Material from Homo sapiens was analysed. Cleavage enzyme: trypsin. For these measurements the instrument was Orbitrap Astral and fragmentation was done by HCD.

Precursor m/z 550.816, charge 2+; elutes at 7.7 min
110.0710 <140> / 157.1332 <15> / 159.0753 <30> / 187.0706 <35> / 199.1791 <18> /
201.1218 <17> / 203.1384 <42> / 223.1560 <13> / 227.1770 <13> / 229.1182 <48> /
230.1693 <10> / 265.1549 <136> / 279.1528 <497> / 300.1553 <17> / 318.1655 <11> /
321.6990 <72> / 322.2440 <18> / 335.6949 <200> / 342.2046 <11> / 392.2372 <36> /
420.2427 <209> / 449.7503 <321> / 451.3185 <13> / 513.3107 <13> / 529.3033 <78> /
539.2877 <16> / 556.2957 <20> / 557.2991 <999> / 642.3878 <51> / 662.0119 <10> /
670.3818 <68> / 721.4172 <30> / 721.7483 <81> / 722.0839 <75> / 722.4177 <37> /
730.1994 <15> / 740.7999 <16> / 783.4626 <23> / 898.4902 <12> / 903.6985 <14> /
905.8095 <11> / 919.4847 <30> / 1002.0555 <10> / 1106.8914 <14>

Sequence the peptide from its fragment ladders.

The neutral mass is 1099.617 Da for the 2+ precursor at m/z 550.816.

We read the b series from the N-terminus, starting from a proton (1.007):
b1 420.2427: +419.2354 = D with the terminal +304.21
b2 557.2991: +137.0564 = H
b3 670.3818: +113.0827 = L/I
b4 783.4626: +113.0808 = L/I
b5 898.4902: +115.0276 = D
Delta mass, final b ion to full peptide (MH+ minus water): 184.12 = a gap (could be A + L/I, in either order)

These steps get as far as [+304.2071]-DHLLD<184.12>, leaving the gaps open. Mass does not tell L from I, so L stands for either.

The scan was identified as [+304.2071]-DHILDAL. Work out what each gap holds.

The gap of 184.12 is AL, calculated 184.121.
Whole peptide: calculated 1099.620 Da, measured 1099.617.

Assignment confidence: high
Labelled peaks: imm(H) at 110.0710 | int(DA-CO) at 159.0753 | int(DA) at 187.0706 | int(IL-CO) at 199.1791 | int(LD-CO) at 201.1218 | y2 at 203.1384 | int(IL) at 227.1770 | int(LD) at 229.1182 | y3-H2O at 300.1553 | y3 at 318.1655 | int(ILD) at 342.2046 | b4++ at 392.2372 | b1 at 420.2427 | b5++ at 449.7503 | a2 at 529.3033 | b2-H2O at 539.2877 | b2 at 557.2991 | a3 at 642.3878 | b3 at 670.3818 | b4 at 783.4626 | b5 at 898.4902